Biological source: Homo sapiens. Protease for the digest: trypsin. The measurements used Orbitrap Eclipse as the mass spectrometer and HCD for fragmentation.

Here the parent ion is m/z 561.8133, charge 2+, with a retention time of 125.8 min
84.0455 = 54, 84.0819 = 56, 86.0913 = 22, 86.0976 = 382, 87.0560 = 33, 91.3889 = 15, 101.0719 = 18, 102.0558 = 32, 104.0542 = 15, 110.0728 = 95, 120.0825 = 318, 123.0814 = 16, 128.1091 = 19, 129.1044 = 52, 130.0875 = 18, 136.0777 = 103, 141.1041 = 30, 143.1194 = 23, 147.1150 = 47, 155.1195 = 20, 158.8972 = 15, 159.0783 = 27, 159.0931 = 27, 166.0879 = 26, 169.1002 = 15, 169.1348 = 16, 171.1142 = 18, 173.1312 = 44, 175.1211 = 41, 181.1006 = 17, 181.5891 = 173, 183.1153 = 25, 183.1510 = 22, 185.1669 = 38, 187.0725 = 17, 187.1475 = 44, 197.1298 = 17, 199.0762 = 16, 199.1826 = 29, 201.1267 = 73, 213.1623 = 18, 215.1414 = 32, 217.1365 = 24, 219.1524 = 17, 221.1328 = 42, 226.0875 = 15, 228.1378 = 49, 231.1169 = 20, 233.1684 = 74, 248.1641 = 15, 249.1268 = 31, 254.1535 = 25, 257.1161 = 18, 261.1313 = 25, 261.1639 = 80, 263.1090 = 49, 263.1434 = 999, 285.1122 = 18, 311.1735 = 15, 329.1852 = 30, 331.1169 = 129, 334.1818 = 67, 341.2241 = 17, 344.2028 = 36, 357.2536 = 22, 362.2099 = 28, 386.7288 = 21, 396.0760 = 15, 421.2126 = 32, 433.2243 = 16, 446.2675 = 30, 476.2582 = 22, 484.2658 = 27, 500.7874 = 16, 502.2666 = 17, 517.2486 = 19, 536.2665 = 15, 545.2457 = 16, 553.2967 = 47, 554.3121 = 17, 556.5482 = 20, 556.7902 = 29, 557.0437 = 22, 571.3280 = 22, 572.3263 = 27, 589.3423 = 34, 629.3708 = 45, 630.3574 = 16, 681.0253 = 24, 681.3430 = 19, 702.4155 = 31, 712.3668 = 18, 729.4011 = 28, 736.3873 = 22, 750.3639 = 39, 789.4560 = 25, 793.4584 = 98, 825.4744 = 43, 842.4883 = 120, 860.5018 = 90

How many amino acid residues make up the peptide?
Residue count: 10.

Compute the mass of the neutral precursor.
The calculation (m/z − 1.00728) × 2 returns 1121.612 Da.

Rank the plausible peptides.
IFTLNLSAPF, probability 99%

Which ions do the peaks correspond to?
263.1434 -> y2 | 86.0976 -> imm. L/I | 120.0825 -> imm. F | 842.4883 -> b8-H2O | 860.5018 -> b8 | 261.1639 -> b2 | 233.1684 -> a2 | 201.1267 -> internal-LS | 334.1818 -> y3 | 228.1378 -> internal-LN | 553.2967 -> precursor-NH3^2 | 173.1312 -> internal-LS-CO | 187.1475 -> internal-TL-CO | 221.1328 -> internal-FT-CO | 344.2028 -> b3-H2O | 589.3423 -> b5 | 87.0560 -> imm. N | 421.2126 -> y4 | 215.1414 -> internal-TL | 702.4155 -> b6 | 249.1268 -> internal-FT | 141.1041 -> internal-AP-CO | 329.1852 -> internal-TLN | 362.2099 -> b3 | 159.0783 -> internal-SA | 166.0879 -> y1 | 789.4560 -> b7 | 183.1153 -> internal-LS-H2O | 476.2582 -> internal-FTLN | 571.3280 -> b5-H2O | 231.1169 -> internal-FT-H2O | 341.2241 -> internal-LNL | 197.1298 -> internal-TL-H2O | 311.1735 -> internal-TLN-H2O | 169.1002 -> internal-AP

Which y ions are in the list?
y1, y2, y3 and y4.

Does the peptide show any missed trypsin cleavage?
No site was missed.

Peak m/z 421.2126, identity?
Ion y4 is the peak at m/z 421.2126: the last 4 residues (SAPF), charge 1+.